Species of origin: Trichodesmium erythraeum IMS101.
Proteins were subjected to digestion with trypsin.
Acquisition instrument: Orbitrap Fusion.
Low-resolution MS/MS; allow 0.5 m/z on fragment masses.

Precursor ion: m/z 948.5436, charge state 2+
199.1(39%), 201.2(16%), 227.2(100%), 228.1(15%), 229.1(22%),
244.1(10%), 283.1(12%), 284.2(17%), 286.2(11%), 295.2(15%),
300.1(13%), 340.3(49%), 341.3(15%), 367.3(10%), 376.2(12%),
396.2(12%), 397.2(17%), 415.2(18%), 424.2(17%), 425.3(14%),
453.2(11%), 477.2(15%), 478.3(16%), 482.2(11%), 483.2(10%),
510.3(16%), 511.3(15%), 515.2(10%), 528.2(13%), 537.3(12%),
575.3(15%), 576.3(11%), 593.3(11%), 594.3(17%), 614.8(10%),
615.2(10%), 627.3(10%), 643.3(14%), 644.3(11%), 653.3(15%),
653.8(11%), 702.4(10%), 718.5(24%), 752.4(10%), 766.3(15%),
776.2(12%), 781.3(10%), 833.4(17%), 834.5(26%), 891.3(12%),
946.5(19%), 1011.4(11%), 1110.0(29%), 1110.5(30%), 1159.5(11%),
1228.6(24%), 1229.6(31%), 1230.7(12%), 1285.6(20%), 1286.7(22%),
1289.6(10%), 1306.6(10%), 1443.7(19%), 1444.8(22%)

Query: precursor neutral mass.
Result 1895.073 Da; calc: (m/z − 1.00728) × 2.

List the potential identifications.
{"LLLIGTGPGQLDQITSAAK": 0.99}

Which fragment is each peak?
* 199.1 = a2
* 227.2 = b2
* 340.3 = b3
* 376.2 = y4
* 453.2 = b4
* 477.2 = y5
* 510.3 = b5
* 614.8 = y12(2+)
* 643.3 = y13(2+)
* 718.5 = y7
* 833.4 = y8
* 946.5 = y9
* 1228.6 = y12
* 1285.6 = y13
* 1289.6 = b13-NH3
* 1306.6 = b13
* 1443.7 = y15

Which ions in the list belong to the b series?
b2, b3, b4, b5 and b13.

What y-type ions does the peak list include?
y4, y5, y7, y8, y9, y12, y13 and y15.

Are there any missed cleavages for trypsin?
No.

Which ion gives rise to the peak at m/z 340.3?
m/z 340.3 is due to b3, that is, the first 3 residues (LLL), charge 1+.